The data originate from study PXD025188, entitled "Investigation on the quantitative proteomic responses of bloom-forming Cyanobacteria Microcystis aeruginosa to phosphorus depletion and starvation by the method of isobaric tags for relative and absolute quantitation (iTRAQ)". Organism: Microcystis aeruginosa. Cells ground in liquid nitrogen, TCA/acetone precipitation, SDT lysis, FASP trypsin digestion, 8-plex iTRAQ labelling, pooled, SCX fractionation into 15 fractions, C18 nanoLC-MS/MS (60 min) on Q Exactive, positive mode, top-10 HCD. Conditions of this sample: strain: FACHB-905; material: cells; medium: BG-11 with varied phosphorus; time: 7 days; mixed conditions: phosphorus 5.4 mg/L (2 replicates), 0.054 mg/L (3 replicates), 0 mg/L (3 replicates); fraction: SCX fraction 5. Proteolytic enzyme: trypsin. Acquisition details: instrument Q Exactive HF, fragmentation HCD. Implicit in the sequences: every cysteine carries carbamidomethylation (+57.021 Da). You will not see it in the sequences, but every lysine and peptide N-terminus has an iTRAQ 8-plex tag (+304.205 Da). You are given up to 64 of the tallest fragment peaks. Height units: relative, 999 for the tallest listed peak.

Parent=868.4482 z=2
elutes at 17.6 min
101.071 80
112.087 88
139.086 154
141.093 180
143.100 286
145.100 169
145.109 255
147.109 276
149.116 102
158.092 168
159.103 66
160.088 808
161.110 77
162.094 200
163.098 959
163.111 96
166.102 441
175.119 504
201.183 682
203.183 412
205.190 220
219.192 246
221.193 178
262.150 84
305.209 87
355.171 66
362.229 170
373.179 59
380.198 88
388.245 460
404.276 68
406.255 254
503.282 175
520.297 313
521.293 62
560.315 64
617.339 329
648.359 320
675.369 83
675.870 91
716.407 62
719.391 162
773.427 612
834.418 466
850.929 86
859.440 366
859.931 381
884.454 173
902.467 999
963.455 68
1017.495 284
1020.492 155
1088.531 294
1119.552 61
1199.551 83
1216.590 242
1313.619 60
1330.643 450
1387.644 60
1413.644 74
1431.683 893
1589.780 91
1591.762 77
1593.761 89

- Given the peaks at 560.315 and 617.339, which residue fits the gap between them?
  That is a gap of 57.024, so it matches glycine (G) (residue mass 57.021).

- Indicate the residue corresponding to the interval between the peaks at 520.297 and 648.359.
  Delta = 128.062; match: glutamine (Q) (residue mass 128.059).

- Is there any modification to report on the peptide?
  None to report.

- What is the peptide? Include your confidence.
  * TNQADEGVGGLQSR [almost certain, 99%]

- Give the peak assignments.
  m/z 175.12: y1
m/z 262.15: y2
m/z 560.32: y5
m/z 617.34: y6
m/z 716.41: y7
m/z 773.43: y8
m/z 902.47: y9
m/z 1017.50: y10
m/z 1088.53: y11
m/z 1216.59: y12
m/z 1330.64: y13
m/z 406.26: b1
m/z 520.30: b2
m/z 648.36: b3
m/z 719.39: b4
m/z 834.42: b5
m/z 963.46: b6
m/z 1020.49: b7
m/z 1119.55: b8
m/z 158.09: y1-NH3
m/z 373.18: y3-NH3
m/z 884.45: y9-H2O
m/z 1199.55: y12-NH3
m/z 1313.62: y13-NH3
m/z 503.28: b2-NH3
m/z 859.44: prec-H2O²⁺
m/z 859.93: prec-NH3²⁺
m/z 101.07: imm Q
m/z 112.09: imm R-NH3

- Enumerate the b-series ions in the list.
  b1, b2, b3, b4, b5, b6, b7 and b8.

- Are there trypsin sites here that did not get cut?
  Missed sites: 0.

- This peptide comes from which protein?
  Cell division protein FtsZ (ftsZ, B0JIG6), residues 196 to 209.